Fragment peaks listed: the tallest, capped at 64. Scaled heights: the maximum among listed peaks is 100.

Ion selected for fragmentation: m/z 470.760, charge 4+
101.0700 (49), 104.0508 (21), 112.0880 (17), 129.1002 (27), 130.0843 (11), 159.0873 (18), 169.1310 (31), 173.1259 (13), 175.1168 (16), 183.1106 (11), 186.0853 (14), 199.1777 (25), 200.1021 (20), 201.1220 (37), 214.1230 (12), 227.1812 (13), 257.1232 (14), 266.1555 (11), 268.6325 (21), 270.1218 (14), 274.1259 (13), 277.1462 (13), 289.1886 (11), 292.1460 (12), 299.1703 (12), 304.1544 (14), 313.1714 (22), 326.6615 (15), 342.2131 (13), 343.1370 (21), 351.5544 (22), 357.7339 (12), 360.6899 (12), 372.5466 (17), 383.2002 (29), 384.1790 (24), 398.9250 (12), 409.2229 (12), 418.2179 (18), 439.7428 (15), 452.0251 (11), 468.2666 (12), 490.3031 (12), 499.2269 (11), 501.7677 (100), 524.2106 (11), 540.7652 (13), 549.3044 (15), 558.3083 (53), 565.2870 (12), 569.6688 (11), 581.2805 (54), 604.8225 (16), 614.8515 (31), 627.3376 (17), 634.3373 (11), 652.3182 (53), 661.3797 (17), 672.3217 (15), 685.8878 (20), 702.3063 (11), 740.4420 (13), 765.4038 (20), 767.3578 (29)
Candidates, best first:
1. ILC(cam)HQLLVQVC(cam)DLLR	90%
Modified residues: carbamidomethylation on C3 and carbamidomethylation on C11
Chemical formula: C82H142N24O22S2
Annotated peaks: 501.7677 is y8++, 558.3083 is y9++, 652.3182 is b5, 101.0700 is imm(Q), 614.8515 is y10++, 383.2002 is b6++, 199.1777 is a2, 765.4038 is b6, 627.3376 is precursor+++, 175.1168 is y1, 549.3044 is y9-H2O++, 439.7428 is b7++, 326.6615 is b5++

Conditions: The origin of the sample is Homo sapiens. Sample conditions: strain: HepaRG; material: differentiated HepaRG cells. Proteins were cut into peptides with trypsin. Measured on 6550 iFunnel Q-TOF LC/MS.